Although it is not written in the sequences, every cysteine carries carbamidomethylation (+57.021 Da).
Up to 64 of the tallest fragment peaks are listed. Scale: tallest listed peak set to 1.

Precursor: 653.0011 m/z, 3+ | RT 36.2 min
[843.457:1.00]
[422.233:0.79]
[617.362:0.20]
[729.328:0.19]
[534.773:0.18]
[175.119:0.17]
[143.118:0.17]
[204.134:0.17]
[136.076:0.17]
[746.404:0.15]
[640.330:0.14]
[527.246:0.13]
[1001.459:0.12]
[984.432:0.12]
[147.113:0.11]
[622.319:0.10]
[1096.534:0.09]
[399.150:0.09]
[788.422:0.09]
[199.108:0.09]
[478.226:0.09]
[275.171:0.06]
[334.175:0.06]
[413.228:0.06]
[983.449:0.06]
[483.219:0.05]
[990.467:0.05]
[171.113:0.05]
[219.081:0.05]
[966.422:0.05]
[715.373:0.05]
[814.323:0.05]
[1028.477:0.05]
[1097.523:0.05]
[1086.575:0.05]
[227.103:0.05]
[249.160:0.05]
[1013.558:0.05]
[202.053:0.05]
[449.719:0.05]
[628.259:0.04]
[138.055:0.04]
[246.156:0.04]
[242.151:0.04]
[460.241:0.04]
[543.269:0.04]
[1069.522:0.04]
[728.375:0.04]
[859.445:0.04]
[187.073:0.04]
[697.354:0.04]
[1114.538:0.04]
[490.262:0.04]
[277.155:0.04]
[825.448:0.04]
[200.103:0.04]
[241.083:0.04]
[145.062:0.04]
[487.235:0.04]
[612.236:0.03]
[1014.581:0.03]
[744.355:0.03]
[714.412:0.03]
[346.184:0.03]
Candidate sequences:
#1 QEGSKDEGLGLPEGDKIGK (probable, 90%)
Chemical formula: C82H137N23O32
Precursor error: +0.8 ppm
Matched intensity: 62%
Taxon: Paracoccus denitrificans
Order not shown by the fragments: Q1-L9, G14-I17
Matched peaks: int(GL-CO) 143.118, int(GS) 145.062, y1 147.113, int(GL) 171.113, int(EG) 187.073, int(PE-CO) 199.108, y2 204.134, int(PE) 227.103, b2-NH3 241.083, int(PEGD) 399.150, y8-H2O++ 413.228, y8++ 422.233, int(PEGDK) 527.246, y6 617.362, b6-NH3 628.259, int(PEGDKI) 640.330, y7 746.404, b8-NH3 814.323, y8-H2O 825.448, y8 843.457, b10-H2O 983.449, b10-NH3 984.432, b10 1001.459, y10 1013.558, b11-H2O 1096.534, b11 1114.538
Probably co-isolated: IYGIEPGNDGNR (2+), giving y1 175.119, b2 277.155, b3 334.175, y3 346.184, y7 729.328, y10 1028.477

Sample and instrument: Source species: Paracoccus denitrificans PD1222. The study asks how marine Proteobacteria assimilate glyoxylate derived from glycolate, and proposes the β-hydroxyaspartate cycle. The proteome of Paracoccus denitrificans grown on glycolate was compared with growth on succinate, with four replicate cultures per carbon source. Proteins were digested with trypsin. Acquired on Q Exactive.